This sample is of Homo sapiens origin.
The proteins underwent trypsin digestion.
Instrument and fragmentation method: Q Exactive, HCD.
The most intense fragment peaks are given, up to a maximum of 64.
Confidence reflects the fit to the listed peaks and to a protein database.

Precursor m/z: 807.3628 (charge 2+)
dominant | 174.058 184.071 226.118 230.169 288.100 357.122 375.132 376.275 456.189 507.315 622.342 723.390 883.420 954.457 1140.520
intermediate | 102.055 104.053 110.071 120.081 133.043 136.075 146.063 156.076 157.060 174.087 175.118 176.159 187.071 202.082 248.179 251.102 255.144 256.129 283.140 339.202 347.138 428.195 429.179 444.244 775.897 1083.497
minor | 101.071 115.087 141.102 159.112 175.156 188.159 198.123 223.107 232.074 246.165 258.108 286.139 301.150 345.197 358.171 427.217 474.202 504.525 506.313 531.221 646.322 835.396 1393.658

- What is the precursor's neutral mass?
  Multiplying (m/z − 1.00728) by 2 gives a neutral mass of 1612.711 Da.

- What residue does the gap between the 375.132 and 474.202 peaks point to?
  The interval measures 99.070 and matches valine (V), residue mass 99.068.

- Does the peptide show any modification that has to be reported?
  Yes. The peptide carries the following: acetylation on the N-terminus, carbamidomethylation on C8 and a TMT 6/10/11-plex tag on K12.

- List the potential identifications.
    [+42.0106]-MNSVGEAC[+57.0215]TDMK[+229.1629]: 0.99

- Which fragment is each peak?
  y1 376.275, y2 507.315, y3 622.342, y4 723.390, y5 883.420, y6 954.457, y7 1083.497, y8 1140.520, b1 174.058, b2 288.100, b3 375.132, b4 474.202, b5 531.221, b3-H2O 357.122, b4-H2O 456.189, a1 146.063, a3 347.138, internal NS-CO 174.087, internal NS-H2O 184.071, internal GE 187.071, internal NS 202.082, internal AC[+57.0215] 232.074, internal GEA 258.108, internal NSV-H2O 283.140, internal VGE 286.139, internal NSV 301.150, internal NSVG 358.171, immonium E 102.055, immonium M 104.053, immonium C(cam) 133.043, tag ion 230.169

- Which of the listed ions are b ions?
  b1, b2, b3, b4 and b5.

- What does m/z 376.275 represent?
  The m/z 376.275 peak is y1, meaning the last residue (K), charge 1+.